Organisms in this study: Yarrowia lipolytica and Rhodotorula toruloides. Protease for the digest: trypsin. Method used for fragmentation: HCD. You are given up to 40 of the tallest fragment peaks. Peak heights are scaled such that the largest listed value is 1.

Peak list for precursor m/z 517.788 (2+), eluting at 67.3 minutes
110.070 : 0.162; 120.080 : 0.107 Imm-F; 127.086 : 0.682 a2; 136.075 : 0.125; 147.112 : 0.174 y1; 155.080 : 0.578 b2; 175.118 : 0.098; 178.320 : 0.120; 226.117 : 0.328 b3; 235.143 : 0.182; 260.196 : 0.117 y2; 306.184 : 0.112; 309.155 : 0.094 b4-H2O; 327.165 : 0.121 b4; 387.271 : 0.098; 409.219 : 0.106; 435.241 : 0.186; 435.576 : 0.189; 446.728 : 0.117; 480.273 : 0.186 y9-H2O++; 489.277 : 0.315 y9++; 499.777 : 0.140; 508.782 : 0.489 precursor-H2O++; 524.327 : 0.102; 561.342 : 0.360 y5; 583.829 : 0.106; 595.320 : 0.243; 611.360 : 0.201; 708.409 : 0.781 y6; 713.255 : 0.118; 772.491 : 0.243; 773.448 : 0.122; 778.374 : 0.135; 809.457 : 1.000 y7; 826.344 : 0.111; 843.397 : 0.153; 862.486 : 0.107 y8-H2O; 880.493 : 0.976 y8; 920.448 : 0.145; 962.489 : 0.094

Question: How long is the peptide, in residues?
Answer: Length: 10 residues.

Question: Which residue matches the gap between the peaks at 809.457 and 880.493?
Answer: Observed 71.036, residue mass 71.037, matched to alanine (A).

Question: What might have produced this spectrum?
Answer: GPATFGMLLK
How sure: 0.99
Runners-up: nothing close